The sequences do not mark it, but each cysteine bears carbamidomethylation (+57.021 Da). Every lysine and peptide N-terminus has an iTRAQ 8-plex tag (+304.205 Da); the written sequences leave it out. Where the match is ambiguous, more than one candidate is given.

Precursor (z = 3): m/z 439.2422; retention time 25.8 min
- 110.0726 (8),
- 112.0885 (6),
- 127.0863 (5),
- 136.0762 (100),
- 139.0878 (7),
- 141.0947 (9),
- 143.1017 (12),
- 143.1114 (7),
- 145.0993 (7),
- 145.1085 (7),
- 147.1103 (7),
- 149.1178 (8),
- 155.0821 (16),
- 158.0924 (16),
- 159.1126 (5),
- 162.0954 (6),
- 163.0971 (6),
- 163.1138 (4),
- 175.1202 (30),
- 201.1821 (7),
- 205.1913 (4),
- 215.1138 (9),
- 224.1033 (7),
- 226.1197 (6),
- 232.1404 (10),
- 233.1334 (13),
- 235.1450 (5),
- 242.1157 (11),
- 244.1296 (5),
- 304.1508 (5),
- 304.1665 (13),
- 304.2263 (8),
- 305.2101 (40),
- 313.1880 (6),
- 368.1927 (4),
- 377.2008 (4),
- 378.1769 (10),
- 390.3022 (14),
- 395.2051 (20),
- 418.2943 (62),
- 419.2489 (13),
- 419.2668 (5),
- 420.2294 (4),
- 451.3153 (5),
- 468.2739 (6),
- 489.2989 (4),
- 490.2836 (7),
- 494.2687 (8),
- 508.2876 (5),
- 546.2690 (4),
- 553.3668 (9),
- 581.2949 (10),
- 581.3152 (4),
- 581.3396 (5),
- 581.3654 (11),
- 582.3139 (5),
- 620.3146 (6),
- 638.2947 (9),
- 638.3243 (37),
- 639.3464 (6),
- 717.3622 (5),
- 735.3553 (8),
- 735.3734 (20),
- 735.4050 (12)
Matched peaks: {"y1 +R": 175.12, "y2 +G": 232.14, "y3 +Y": 395.21, "y4 +V": 494.27, "y5 +S": 581.29, "y6 +G": 638.32, "y7 +P": 735.37, "y7^2": 368.19, "b1 +L": 418.29, "b2 +Y": 581.37, "y1-17": 158.09, "y2-17": 215.11, "y3-17": 378.18, "y6-18": 620.31, "y7-18": 717.36, "a1": 390.30, "a2": 553.37, "internal PG-28": 127.09, "internal PG": 155.08, "internal GSV-18": 226.12, "internal GSV": 244.13, "Y immonium": 136.08, "whole tag": 305.21}
Shortlist:
* LYPGSVYGR [90%]
PTMs: only the fixed ones
Chemical formula: C54[13C]7H94N15[15N]O16
Mass error: -14.5 ppm
Share of listed intensity explained: 61%
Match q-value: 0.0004
Protein: Structural maintenance of chromosomes protein (SMC1A, A0ABI7W7H7)
Location: 538-546
Species: Felis catus
Order not shown by the fragments: none

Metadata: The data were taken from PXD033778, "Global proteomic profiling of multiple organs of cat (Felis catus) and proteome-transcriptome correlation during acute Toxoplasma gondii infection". Sample source (organism): Felis catus. The protease here was trypsin. The data come from TripleTOF 5600.